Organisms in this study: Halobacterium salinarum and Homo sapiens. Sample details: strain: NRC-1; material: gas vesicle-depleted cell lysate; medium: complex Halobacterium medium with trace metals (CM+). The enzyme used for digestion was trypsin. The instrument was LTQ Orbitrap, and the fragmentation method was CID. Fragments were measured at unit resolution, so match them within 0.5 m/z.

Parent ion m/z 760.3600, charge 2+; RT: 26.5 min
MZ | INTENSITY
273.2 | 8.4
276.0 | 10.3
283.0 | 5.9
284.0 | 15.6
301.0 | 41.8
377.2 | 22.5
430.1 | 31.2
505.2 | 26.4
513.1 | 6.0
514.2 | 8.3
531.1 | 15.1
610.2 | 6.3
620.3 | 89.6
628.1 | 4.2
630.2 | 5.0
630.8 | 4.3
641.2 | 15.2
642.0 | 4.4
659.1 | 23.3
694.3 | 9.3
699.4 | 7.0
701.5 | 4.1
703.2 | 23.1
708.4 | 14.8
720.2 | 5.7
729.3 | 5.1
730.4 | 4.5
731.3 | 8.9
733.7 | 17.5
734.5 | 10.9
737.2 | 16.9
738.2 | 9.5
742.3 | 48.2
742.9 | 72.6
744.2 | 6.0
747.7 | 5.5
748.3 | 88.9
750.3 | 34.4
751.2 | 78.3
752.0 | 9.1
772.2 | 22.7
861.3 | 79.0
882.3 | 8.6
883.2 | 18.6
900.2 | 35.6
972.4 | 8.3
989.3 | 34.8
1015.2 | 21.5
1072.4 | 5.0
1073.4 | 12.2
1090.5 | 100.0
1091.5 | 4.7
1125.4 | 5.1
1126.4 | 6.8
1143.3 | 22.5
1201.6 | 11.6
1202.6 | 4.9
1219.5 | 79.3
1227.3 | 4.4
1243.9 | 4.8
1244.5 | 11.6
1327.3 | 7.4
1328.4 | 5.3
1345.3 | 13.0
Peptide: NWETQLQDQTTR
Chance of being right: 99%
PTMs: none
Calculated monoisotopic mass: 1518.7063 Da
Explained intensity: 76%
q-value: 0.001
Precursor neutral mass: 1518.705 Da
Stretches of unproven order: none
Assigned peaks:
- 273.2: a2
- 276.0: y2
- 283.0: b2-H2O
- 284.0: b2-NH3
- 301.0: b2
- 377.2: y3
- 430.1: b3
- 505.2: y4
- 513.1: b4-H2O
- 514.2: b4-NH3
- 531.1: b4
- 610.2: y10++
- 620.3: y5
- 641.2: b5-H2O
- 659.1: b5
- 694.3: y11-H2O++
- 703.2: y11++
- 744.2: a6
- 748.3: y6
- 751.2: p-H2O++
- 772.2: b6
- 861.3: y7
- 882.3: b7-H2O
- 883.2: b7-NH3
- 900.2: b7
- 972.4: y8-NH3
- 989.3: y8
- 1015.2: b8
- 1072.4: y9-H2O
- 1073.4: y9-NH3
- 1090.5: y9
- 1091.5: y9 isotope
- 1125.4: b9-H2O
- 1126.4: b9-NH3
- 1143.3: b9
- 1219.5: y10
- 1227.3: b10-NH3
- 1244.5: b10
- 1345.3: b11